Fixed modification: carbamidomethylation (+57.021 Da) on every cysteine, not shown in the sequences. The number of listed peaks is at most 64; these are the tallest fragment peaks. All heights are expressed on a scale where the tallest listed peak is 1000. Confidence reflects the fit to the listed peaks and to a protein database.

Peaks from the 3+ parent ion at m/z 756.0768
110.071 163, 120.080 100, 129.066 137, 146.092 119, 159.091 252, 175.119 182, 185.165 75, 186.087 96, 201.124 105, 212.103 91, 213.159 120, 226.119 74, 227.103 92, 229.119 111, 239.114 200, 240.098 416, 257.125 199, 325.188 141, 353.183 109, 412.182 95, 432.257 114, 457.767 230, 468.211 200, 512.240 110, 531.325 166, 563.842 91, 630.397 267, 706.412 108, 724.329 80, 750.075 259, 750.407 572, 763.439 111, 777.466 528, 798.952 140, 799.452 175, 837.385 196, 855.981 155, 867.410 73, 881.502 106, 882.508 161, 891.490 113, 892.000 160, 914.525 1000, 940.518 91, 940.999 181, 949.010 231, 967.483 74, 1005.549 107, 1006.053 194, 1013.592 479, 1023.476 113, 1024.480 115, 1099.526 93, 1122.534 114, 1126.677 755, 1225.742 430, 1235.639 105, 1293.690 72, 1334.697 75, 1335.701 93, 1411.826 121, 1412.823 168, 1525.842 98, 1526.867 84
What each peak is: y(1) 175.12; y(4) 432.26; y(5) 531.33; y(6) 630.40; y(7) 777.47; y(8) 914.53; y(8)++ 457.77; y(9) 1013.59; y(10) 1126.68; y(10)++ 563.84; y(11) 1225.74; y(12) 1411.83; y(12)++ 706.41; y(13) 1525.84; y(13)++ 763.44; y(14)++ 798.95; y(15)++ 855.98; y(16)++ 891.49; y(17)++ 949.01; y(18)++ 1005.55; b(2) 257.13; b(2)-H2O 239.11; b(2)-NH3 240.10; b(3)-NH3 353.18; b(4)-NH3 468.21; b(7)-NH3 724.33; b(8)-H2O 837.39; b(9)-H2O 1023.48; b(10)-H2O 1122.53; b(11)-H2O 1235.64; b(12)-H2O 1334.70; precursor-H2O+++ 750.08; precursor-NH3+++ 750.41; int. VL-CO 185.17; int. AN 186.09; int. ID-CO 201.12; int. VL 213.16; int. ID 229.12; H immonium 110.07; F immonium 120.08; W immonium 159.09; y(14)++ 13C 799.45; y(18)++ 13C 1006.05; b(9)-H2O 13C 1024.48; b(12)-H2O 13C 1335.70; y(12) 13C 1412.82
Best match: QQIDANANWVLVHFVVSAVR - very high, 99%
PTMs: none; Chemical formula: C103H160N30O28; Precursor error: +3.0 ppm; Share of listed intensity explained: 83%; Protein match: Uncharacterized protein (TGME49_229640, S8F075); Location: 234-253

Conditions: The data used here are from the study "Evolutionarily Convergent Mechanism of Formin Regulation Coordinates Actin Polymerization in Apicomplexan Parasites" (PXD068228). Sample source (organism): Toxoplasma gondii ME49. Recorded for this sample: strain: ME49; extract: in-gel tryptic digest. Digestion enzyme: trypsin. Analysis was carried out on Orbitrap Eclipse.